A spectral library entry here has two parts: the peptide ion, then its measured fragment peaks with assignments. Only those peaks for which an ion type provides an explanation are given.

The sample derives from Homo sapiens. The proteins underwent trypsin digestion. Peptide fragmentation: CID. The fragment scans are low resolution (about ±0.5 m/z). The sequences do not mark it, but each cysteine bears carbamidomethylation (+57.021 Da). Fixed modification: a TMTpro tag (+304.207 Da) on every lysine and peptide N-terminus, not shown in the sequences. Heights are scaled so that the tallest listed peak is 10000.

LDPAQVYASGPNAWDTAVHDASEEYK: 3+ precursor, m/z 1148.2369
418.31,1177 b1
451.34,2193 y1
533.40,10000 b2
534.34,2061 b2 iso1
614.43,2592 y2
641.84,1574 y8++
701.56,1166 b4
743.49,1914 y3
777.47,1585 y11++
794.95,1139 b13++
829.55,3215 b5
830.55,1255 b5 iso1
872.57,1139 y4
928.61,4772 b6
929.61,1982 b6 iso1
959.59,2718 y5
960.53,1316 y5 iso1
1030.63,5124 y6
1060.02,2890 y16-H2O++
1091.70,3773 b7
1092.67,2063 b7 iso1
1162.70,2641 b8
1163.66,1860 b8 iso1
1282.72,6853 y8
1283.67,4883 y8 iso1
1306.71,1432 b10
1307.69,1438 y21++
1381.73,2170 y9
1382.72,1503 y9 iso1
1452.72,1251 y10
1455.70,3396 y24++
1553.77,1795 y11
1554.75,1527 y11 iso1
1668.82,1494 y12
1669.81,1453 y12 iso1
1889.92,1111 b15
1890.88,1604 b15 iso1
Reliability: high

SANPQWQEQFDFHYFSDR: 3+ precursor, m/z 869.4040
377.22,1455 y3
486.22,1212 y7++
524.22,3245 y4
577.34,10000 b3
578.34,2254 b3 iso1
687.27,4840 y5
688.31,2091 y5 iso1
802.49,8549 b5
803.41,3570 b5 iso1
824.49,4026 y6
825.38,1578 y6 iso1
903.36,1098 y13++
960.48,2337 b13++
971.47,2911 y7
972.41,1698 y7 iso1
988.49,3416 b6
989.55,2373 b6 iso1
1015.91,1865 y15++
1041.92,1496 b14++
1086.48,3176 y8
1087.44,2482 y8 iso1
1115.99,2056 b15++
1116.57,3091 b7
1217.02,3091 b17++
1233.56,2321 y9
1245.64,1566 b8
1246.62,1089 b8 iso1
1361.52,1496 y10
1362.53,1354 y10 iso1
1490.59,1529 y11
Reliability: high

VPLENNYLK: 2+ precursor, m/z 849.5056
376.29,1202 a1
404.33,4812 b1
405.28,269 b1 iso1
451.31,1655 y1
564.43,906 y2
614.33,249 b3
647.88,926 y8++
727.38,422 y3
743.42,384 b4
841.50,905 y4
955.55,1013 y5
956.51,353 y5 iso1
971.45,333 b6
1084.57,621 y6
1134.61,622 b7
1247.66,1224 b8
1248.59,414 b8 iso1
1277.67,525 y8-NH3
1294.72,10000 y8
1295.71,2505 y8 iso1
Reliability: high

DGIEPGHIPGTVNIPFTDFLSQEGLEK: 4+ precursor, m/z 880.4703
451.27,4851 y1
452.31,1160 y1 iso1
505.73,587 b7++
580.37,6299 y2
581.33,1792 y2 iso1
693.43,1143 y3
719.34,1199 b4
720.38,719 b4 iso1
750.48,3462 y4
751.45,1263 y4 iso1
796.40,531 b13++
843.93,602 b14-H2O++
853.42,10000 b14++
861.39,1056 y5-H2O
975.42,942 b16++
982.50,955 a7
1083.00,656 b18++
1123.48,1442 b8
1124.64,693 b8 iso1
1190.62,526 y8-NH3
1213.61,2329 b20++
Reliability: high